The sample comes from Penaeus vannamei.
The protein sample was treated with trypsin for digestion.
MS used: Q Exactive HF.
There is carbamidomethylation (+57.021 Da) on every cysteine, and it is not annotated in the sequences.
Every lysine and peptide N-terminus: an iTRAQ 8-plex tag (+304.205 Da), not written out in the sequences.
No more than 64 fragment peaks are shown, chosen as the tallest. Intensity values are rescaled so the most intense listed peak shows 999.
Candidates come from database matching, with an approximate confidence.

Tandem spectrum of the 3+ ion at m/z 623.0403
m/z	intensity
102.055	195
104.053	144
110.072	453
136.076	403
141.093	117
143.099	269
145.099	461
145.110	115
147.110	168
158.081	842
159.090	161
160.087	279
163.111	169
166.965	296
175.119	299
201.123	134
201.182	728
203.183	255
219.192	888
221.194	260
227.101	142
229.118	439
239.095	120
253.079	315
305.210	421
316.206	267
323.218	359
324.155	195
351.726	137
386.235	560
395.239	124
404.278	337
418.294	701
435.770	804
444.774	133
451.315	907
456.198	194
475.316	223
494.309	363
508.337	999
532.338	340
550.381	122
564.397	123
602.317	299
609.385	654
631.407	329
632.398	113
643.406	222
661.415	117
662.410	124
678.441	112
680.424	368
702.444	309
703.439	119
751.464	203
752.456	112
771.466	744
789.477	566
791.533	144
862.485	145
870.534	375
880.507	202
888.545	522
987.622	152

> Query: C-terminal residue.
Residue: lysine (K).

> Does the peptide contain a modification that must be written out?
The answer is no.

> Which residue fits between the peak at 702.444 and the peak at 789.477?
gap=87.033; residue=serine (S); residue mass=87.032

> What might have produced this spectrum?
VAGVASVVEAATGK
Posterior probability: 99%

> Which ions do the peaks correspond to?
immonium E at 102.06; intact tag at 305.21; b1 at 404.28; y1 at 451.32; b2 at 475.32; y2 at 508.34; b3 at 532.34; y3 at 609.39; b4 at 631.41; y4-H2O at 662.41; y4 at 680.42; b5 at 702.44; y5 at 751.46; b6-H2O at 771.47; b6 at 789.48; y6-H2O at 862.49; b7-H2O at 870.53; y6 at 880.51; b7 at 888.55; b8 at 987.62

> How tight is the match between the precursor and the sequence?
From the calculated m/z, 623.0418, an error of -2.4 ppm follows.

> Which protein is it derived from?
Putative rab GTPase-binding effector protein 1-like isoform X3 (C7M84_019283, A0A3R7LS14), residues 133 to 146.

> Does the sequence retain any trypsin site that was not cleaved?
None.